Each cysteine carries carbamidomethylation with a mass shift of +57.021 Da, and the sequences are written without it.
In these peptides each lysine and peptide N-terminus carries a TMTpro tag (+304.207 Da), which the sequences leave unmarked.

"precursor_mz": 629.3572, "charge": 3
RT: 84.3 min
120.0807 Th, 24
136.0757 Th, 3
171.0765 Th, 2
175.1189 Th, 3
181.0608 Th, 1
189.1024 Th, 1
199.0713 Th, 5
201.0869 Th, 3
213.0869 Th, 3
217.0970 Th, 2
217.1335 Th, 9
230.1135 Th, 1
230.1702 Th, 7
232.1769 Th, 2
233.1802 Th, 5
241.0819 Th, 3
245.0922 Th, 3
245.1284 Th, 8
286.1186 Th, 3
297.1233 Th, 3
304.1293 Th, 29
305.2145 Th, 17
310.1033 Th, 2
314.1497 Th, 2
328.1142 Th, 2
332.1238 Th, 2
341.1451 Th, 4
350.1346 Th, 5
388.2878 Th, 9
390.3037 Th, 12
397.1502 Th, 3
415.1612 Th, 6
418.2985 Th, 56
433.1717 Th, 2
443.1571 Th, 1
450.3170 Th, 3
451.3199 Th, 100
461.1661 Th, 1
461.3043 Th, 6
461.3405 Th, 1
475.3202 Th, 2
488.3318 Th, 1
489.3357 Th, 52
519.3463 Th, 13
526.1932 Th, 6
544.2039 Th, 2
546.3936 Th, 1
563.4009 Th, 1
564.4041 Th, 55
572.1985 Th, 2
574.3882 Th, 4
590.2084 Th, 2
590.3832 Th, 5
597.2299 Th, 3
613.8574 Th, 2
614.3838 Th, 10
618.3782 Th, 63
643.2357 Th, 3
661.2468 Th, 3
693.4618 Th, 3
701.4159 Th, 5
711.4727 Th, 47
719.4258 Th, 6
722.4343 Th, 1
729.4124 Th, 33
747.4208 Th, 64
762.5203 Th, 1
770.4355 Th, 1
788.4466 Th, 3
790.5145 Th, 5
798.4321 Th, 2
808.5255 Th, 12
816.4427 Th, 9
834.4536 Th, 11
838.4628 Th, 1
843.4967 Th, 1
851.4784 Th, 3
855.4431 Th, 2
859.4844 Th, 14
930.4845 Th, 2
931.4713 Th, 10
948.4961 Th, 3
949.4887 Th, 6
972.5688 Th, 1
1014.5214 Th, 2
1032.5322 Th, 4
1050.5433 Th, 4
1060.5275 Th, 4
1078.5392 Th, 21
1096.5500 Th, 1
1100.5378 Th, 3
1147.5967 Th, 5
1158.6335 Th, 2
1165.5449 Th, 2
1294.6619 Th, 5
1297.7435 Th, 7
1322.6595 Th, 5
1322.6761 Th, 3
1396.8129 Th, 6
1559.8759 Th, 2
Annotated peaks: y1 +K = 451.3199, y2 +I = 564.4041, y3 +F = 711.4727, y4 +P = 808.5255, b1 +I = 418.2985, b2 +A = 489.3357, b3 +E = 618.3782, b4 +E = 747.4208, b5 +S = 834.4536, b6 +N[Ammonia-loss] = 931.4713, b7 +F = 1078.5392, b9 +PF = 1322.6595, y2-H2O = 546.3936, y3-H2O = 693.4618, y4-H2O = 790.5145, b4-H2O = 729.4124, b5-H2O = 816.4427, b7-H2O = 1060.5275, a1 = 390.3037, a2 = 461.3405, a3 = 590.3832, a4 = 719.4258, a7 = 1050.5433, a9 = 1294.6619, internal-AE = 201.0869, internal-N[Ammonia-loss]F-CO = 217.0970, internal-FP-CO = 217.1335, internal-N[Ammonia-loss]F = 245.0922, internal-FP = 245.1284, internal-SN[Ammonia-loss]F = 332.1238, internal-ESN[Ammonia-loss]F = 461.1661, immonium F = 120.0807, cleaved tag = 305.2145
Interpretation: IAEESN[Ammonia-loss]FPFIK
How sure: 35%
Could also be: something unlisted (prob. 65%)
Measured neutral mass: 1885.050 Da

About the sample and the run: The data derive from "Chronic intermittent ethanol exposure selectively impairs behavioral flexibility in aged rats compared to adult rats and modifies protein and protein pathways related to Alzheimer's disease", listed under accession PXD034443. In terms of species, the sample is from Rattus norvegicus. Experimental condition: material: hippocampus; time: aged (70 weeks old at start); tmt mix: ethanol gavage and water gavage rats; fraction: 7. Cleavage enzyme: trypsin. Analysis was carried out on Q Exactive HF.